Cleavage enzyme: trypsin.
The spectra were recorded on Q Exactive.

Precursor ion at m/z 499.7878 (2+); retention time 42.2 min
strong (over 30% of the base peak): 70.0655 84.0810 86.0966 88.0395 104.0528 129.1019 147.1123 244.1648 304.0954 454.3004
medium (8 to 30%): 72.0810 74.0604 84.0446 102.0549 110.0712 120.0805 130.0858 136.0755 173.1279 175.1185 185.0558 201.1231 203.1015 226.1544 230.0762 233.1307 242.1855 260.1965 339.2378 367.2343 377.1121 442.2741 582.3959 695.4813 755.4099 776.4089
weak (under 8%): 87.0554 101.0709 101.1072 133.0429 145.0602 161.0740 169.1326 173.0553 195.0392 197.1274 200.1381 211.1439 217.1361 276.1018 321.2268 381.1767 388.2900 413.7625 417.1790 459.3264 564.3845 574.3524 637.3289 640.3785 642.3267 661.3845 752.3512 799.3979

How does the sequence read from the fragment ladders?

The precursor m/z of 499.7878 at charge 2+ translates to a neutral mass of 997.561 Da.

The y-ion series, read from the C-terminus, with a start of 19.018 (water plus a proton):
y1 147.1123: +128.0945 = K
y2 244.1648: +97.0525 = P
y4 454.3004: +210.1356 = a mass that would fit L/I + P
y5 582.3959: +128.0955 = K
y6 695.4813: +113.0854 = L/I
The gap from the last y ion to the whole peptide (MH+) is 303.09, which corresponds to a gap of unknown composition

b series, reading in from the N-terminus, initial value a proton (1.007):
b2 173.0553: +172.0480 = a mass that would fit D + G
b3 304.0954: +131.0401 = M
b4 417.1790: +113.0836 = L/I
b6 642.3267: +225.1477 = a mass that would fit K + P
b7 755.4099: +113.0832 = L/I
MH+ minus water minus the last b ion: 225.15 = a mass that would fit K + P

The complement of y 454.3004 lies 97.05 from b 642.3267: P

From these steps alone: <172.0480>MLKPLPK. L = Leu or Ile.

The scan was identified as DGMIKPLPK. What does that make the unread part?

DG accounts for the 172.0480 gap (calc. 172.048).
The whole peptide comes to 997.563 Da, against 997.561 measured.

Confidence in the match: very strong, 99%
Ions assigned:
  70.07 immonium P
  84.08 immonium K-17
  86.10 immonium L/I
  88.04 a1
  101.11 immonium K
  104.05 immonium M
  129.10 y1-18
  130.09 y1-17
  145.06 a2
  147.11 y1
  173.06 b2
  211.14 int. PL
  226.15 y2-18
  242.19 int. IK
  244.16 y2
  276.10 a3
  304.10 b3
  339.24 y3-18
  413.76 y7(2+)
  417.18 b4
  442.27 y8(2+)
  454.30 y4
  582.40 y5
  642.33 b6
  695.48 y6
  755.41 b7
Looks chimeric with: DNM(ox)ITEDSDAKLK (3+, m/z 499.24): b2 230.08, y2 260.20, b3 377.11, y3 388.29, y4 459.33, y5 574.35, y6 661.38, y7 776.41